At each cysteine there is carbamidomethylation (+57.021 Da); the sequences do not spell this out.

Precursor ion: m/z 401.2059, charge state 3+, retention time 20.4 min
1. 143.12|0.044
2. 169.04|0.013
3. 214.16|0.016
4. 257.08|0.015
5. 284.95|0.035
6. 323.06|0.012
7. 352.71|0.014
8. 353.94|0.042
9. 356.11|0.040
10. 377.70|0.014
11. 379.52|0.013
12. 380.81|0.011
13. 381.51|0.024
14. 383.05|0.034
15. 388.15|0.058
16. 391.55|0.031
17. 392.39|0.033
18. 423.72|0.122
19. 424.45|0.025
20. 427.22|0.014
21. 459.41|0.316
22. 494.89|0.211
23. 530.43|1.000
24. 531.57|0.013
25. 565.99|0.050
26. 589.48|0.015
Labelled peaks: 530.43 -> y12++ | 459.41 -> y10++ | 494.89 -> y11++ | 423.72 -> y9++ | 565.99 -> y13++ | 143.12 -> b2 | 353.94 -> y12+++ | 356.11 -> b5 | 284.95 -> b4
Proposed peptide: AAAAAAADGSGGRR (confidence 99%)
Modifications: none | Error: -0.1 ppm | Share of listed intensity explained: 84% | Bond coverage: 5 of 13 | Observed mass: 1200.596 Da | Specificity: one end was not made by the enzyme | Residues the ladder does not order: A6-R14

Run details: Sampled organism(s): Nephila pilipes. Experimental condition: material: dragline silk. The protease here was trypsin. Acquisition instrument: LTQ Orbitrap. Expect fragment mass errors of up to 0.5 m/z.